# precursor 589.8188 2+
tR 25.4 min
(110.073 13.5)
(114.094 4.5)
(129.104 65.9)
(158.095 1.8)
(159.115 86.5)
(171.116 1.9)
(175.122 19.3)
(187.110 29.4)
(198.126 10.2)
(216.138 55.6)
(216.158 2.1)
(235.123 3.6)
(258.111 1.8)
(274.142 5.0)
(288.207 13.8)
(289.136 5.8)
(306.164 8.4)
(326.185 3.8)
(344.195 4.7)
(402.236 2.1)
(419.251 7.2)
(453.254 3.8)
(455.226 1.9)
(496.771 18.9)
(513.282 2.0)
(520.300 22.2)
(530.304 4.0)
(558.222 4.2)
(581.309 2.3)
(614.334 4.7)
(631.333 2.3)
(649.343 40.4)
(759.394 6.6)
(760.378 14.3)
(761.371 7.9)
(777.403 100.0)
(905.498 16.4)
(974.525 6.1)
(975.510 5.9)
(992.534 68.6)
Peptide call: SVSKQETIMR
Reliability: high, 99%
Formula: C48H87N15O17S
Monoisotopic mass: 1177.6125 Da
Backbone bonds with an ion: 8 of 9
Taxon: Homo sapiens
Order not shown by the fragments: S1-V2
What each peak is: 158.095 is y(1)-NH3, 159.115 is a(2), 175.122 is y(1), 187.110 is b(2), 198.126 is int SK-H2O, 216.138 is int SK, 258.111 is int QE, 274.142 is b(3), 289.136 is y(2)-NH3, 306.164 is y(2), 402.236 is b(4), 419.251 is y(3), 453.254 is y(7)^2, 496.771 is y(8)^2, 520.300 is y(4), 530.304 is b(5), 581.309 is precursor-NH3^2, 631.333 is y(5)-H2O, 649.343 is y(5), 759.394 is y(6)-H2O, 760.378 is y(6)-NH3, 777.403 is y(6), 905.498 is y(7), 974.525 is y(8)-H2O, 975.510 is y(8)-NH3, 992.534 is y(8)

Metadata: organism=Homo sapiens. How were the ions fragmented? By HCD.